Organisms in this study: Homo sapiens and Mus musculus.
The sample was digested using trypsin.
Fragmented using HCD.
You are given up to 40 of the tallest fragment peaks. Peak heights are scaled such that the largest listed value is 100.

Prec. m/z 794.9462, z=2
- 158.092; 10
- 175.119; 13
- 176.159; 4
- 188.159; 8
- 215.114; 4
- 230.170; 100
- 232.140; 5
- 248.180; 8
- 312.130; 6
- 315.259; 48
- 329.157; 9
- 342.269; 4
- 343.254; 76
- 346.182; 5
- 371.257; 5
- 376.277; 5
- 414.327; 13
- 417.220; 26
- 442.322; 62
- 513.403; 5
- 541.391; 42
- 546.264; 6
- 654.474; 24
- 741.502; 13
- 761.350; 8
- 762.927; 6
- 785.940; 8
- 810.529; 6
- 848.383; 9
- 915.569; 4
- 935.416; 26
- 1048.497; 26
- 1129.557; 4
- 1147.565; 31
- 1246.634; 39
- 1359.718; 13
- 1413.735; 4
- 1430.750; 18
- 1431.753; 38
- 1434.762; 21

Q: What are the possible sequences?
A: (tmt)-LVVLSSSQEANGR
Estimated confidence: 0.99

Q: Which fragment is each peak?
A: 175.119 y1; 232.140 y2; 346.182 y3; 417.220 y4; 546.264 y5; 761.350 y7; 848.383 y8; 935.416 y9; 1048.497 y10; 1147.565 y11; 1246.634 y12; 343.254 b1; 442.322 b2; 541.391 b3; 654.474 b4; 741.502 b5; 915.569 b7; 158.092 y1-NH3; 215.114 y2-NH3; 329.157 y3-NH3; 1129.557 y11-H2O; 810.529 b6-H2O; 315.259 a1; 414.327 a2; 785.940 precursor-H2O^2+; 230.170 intact tag

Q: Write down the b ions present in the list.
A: b1, b2, b3, b4, b5 and b7.